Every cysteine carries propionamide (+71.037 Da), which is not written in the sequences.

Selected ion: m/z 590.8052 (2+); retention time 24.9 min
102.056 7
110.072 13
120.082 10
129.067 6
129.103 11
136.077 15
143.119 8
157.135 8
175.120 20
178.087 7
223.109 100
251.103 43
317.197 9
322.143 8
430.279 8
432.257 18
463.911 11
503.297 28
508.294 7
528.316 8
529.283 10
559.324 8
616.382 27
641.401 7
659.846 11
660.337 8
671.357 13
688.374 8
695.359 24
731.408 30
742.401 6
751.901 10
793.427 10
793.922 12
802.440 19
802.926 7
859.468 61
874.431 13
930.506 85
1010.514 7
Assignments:
175.12,y1+ +R
432.26,y4+ +GSL
503.30,y5+ +A
616.38,y6+ +L
731.41,y7+ +D
802.44,y8+ +A
859.47,y9+ +G
930.51,y10+ +A
251.10,b2+ +SY
322.14,b3+ +A
223.11,a2+
129.07,internal AG
136.08,imm. Y
Match: SYAGADLAGSLR [near certain]
Modifications: none | Molecular formula: C50H81N15O18 | Theoretical neutral mass: 1179.5884 Da | Bond coverage: 8 of 11 | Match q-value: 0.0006 | Measured neutral mass: 1179.596 Da

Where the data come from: The sample originates from Desulfofundulus sp. TPOSR. Recorded for this sample: strain: TPOSR (DSM 110707); genome: GCF_011393055.1; material: cells; treatment: lactate (20 mM) as electron donor; time: mid-exponential phase. Protease for the digest: trypsin. Mass spectrometer Orbitrap Exploris 480, fragmentation HCD.